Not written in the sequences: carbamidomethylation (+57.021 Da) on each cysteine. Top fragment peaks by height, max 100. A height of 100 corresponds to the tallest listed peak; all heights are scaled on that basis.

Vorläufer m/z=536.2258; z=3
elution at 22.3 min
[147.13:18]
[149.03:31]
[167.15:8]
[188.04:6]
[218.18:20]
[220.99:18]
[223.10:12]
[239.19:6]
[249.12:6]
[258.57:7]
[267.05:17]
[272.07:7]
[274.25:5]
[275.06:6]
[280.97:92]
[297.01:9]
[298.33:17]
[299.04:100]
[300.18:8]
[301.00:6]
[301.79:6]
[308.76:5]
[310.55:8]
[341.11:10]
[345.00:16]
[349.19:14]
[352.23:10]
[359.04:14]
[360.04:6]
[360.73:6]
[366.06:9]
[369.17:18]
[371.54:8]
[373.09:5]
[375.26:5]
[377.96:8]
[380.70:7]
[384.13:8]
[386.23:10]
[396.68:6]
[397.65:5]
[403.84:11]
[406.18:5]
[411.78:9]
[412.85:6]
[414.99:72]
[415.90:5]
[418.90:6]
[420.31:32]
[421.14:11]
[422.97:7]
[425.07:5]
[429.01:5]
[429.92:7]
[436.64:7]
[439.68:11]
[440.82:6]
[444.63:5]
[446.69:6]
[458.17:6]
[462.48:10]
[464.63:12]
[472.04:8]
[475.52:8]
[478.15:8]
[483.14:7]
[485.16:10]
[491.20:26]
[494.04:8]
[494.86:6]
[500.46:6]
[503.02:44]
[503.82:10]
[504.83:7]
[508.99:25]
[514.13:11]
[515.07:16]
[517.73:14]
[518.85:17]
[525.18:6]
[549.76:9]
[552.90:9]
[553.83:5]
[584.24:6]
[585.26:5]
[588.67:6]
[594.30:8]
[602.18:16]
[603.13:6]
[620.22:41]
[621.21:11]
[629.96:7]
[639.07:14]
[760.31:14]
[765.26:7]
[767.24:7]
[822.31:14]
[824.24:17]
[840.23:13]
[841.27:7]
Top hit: EHHESYGM[+15.9949]EAAMAK [very strong, 99%]
Mods: oxidation on M8 | Error: +0.2 ppm | Matched intensity: 29% | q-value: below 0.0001 | Protein match: Rubredoxin (HMPREF0389_01462, D6GTM4) | Residues: 307-320
What each peak is: y1 (147.13), y2 (218.18), b2-H2O (249.12), b2 (267.05), b7+++ (280.97), y3 (349.19), y7++ (384.13), b7-H2O++ (411.78), y4 (420.31), y4 13C (421.14), b8-H2O++ or y9-H2O++ (485.16), y5 (491.20), b8++ or y9++ (494.04), b9-H2O++ (549.76), b10++ (594.30), b5 or y6 (620.22), b6-H2O (765.26), y7 (767.24), b7-H2O (822.31), b7 (840.23), b7 13C (841.27)

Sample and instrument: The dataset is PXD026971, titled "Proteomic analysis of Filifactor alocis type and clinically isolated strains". The sample is from Filifactor alocis. Sample details: material: cells; medium: fastidious anaerobe agar; time: 3 days; extract: tryptic digest (PreOmics iST). Digest: trypsin. Fragmentation was carried out by HCD, with Orbitrap Fusion as the instrument. Fragments were measured at unit resolution, so match them within 0.5 m/z.